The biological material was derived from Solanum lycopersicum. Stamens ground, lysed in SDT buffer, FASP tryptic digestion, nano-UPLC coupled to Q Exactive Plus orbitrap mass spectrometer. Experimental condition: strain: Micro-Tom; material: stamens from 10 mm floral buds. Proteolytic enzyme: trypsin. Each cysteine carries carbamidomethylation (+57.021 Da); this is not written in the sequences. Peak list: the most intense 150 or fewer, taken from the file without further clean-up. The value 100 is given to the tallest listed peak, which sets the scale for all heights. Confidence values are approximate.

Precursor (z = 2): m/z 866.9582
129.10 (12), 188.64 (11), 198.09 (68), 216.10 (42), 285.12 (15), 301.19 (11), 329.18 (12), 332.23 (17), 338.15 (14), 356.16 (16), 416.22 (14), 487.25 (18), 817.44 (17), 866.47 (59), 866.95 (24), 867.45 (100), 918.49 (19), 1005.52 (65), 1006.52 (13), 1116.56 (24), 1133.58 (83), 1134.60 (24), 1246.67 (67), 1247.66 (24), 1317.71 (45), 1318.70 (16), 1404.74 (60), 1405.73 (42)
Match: GSALSALQSTNEEIGKK (confidence 99%)
PTMs: none; Chemical formula: C72H125N21O28; Calculated mass: 1731.9003 Da; Mass error: +0.9 ppm; Explained intensity: 67%; Taxon: Solanum lycopersicum; Observed mass: 1731.902 Da
Fragment assignments: y1-H2O 129.10 | b3-H2O 198.09 | b3 216.10 | a4 301.19 | b4 329.18 | y3 332.23 | b5 416.22 | b6 487.25 | y7 817.44 | y8 918.49 | y9 1005.52 | y9 13C 1006.52 | y10-NH3 1116.56 | y10 1133.58 | y11 1246.67 | y11 13C 1247.66 | y12 1317.71 | y12 13C 1318.70 | y13 1404.74